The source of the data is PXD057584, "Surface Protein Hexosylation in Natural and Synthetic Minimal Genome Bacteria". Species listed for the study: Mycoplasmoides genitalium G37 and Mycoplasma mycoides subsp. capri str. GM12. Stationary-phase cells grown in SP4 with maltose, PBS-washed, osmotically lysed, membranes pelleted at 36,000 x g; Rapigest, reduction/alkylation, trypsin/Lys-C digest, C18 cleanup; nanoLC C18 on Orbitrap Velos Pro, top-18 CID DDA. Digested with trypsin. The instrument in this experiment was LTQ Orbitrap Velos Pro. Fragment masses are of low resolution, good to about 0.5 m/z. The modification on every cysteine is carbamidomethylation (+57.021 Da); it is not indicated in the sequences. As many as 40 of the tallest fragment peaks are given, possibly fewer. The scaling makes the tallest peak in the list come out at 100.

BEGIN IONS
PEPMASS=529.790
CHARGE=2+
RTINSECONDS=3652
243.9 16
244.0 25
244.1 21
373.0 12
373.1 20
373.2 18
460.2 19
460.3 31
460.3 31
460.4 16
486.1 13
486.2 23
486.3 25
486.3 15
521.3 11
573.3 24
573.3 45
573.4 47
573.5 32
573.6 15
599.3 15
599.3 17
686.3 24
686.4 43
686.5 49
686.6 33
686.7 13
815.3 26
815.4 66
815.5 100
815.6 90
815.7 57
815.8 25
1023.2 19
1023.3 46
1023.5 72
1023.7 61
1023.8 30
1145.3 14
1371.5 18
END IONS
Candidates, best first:
- DQELIELAK (confidence 0.99)
Modified residues: none | Calculated monoisotopic mass: 1057.5655 Da | Matched intensity: 25% | Measured neutral mass: 1057.565 Da
Identified fragments: 460.3 [y4], 573.4 [y5], 686.5 [y6], 815.5 [y7], 244.0 [b2], 373.1 [b3], 486.3 [b4], 599.3 [b5]